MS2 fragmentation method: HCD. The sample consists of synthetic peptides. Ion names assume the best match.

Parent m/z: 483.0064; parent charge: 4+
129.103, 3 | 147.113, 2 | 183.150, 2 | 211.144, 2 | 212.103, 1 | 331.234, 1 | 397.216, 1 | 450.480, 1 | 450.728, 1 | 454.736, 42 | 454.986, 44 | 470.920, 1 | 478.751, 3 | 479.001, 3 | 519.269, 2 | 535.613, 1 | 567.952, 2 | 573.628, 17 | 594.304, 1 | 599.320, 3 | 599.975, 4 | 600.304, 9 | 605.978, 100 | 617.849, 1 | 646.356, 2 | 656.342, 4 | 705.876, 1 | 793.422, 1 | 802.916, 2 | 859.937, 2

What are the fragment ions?
147.113 is y1 +K | 331.234 is y3 +LA | 646.356 is y5 +WE | 793.422 is y6 +F | 397.216 is y6++ | 599.320 is y9++ +FEK | 656.342 is y10++ +N | 705.876 is y11++ +V | 470.920 is y11+++ | 802.916 is y13++ +GH | 535.613 is y13+++ | 859.937 is y14++ +N | 573.628 is y14+++ | 605.978 is y15+++ +P | 454.736 is y15++++ | 211.144 is b2 +LP | 519.269 is b5 +NGH | 129.103 is y1-H2O | 183.150 is a2 | 478.751 is parent-NH3++++ | 212.103 is internal-PN | 454.986 is y15++++ 13C | 479.001 is parent-NH3++++ 13C

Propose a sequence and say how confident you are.
* LPNGHVNFEKFWELAK (0.99)